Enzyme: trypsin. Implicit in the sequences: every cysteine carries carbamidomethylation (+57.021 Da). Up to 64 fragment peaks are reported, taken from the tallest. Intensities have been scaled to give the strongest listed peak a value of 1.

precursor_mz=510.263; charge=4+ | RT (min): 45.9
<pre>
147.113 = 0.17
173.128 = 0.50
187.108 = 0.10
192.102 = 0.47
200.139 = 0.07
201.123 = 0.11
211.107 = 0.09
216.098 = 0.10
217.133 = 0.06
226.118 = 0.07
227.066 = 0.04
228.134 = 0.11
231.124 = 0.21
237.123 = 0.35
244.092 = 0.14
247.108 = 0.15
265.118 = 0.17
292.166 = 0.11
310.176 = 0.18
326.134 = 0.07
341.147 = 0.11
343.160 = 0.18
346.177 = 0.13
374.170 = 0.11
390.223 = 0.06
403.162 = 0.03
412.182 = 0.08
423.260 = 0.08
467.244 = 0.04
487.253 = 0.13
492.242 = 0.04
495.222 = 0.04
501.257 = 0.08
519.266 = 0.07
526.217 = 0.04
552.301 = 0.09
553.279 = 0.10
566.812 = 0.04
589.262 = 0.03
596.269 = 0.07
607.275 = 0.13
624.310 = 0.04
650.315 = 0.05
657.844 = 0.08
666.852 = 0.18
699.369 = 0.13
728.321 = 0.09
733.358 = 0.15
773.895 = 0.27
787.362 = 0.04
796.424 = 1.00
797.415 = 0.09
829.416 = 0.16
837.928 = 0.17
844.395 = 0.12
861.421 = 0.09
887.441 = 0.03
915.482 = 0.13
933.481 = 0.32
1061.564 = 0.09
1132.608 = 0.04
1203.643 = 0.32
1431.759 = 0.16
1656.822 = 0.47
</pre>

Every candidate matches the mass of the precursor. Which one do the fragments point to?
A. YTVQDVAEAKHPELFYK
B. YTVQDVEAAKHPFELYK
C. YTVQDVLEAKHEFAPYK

Candidate B, YTVQDVEAAKHPFELYK. Count of matched b and y ions: 17 for A, 20 for B and 9 for C.

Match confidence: near certain, 99%
Fragment assignments: y6 = 796.42, int. TV-CO = 173.13, y14-H2O = 1656.82, a2 = 237.12, y10 = 1203.64, y7 = 933.48, y13^2 = 773.90, int. VQD = 343.16, y11^2 = 666.85, y2 = 310.18, y1 = 147.11, b2 = 265.12, y14^2 = 837.93, y14-NH3^2 = 829.42, y12 = 1431.76, b2-H2O = 247.11, int. QD = 244.09, int. PFEL = 487.25, b3-H2O = 346.18, y5 = 699.37, b5 = 607.28, y7-H2O = 915.48, int. PFE = 374.17, int. VQ = 228.13, int. TV = 201.12, y2-H2O = 292.17, b10^2 = 553.28, int. QD-CO = 216.10, y8 = 1061.56, y4 = 552.30, y11-H2O^2 = 657.84, y3 = 423.26, int. AK = 200.14, int. PFELY = 650.32, y9^2 = 566.81, y9 = 1132.61, y7^2 = 467.24, b4 = 492.24, b5-H2O = 589.26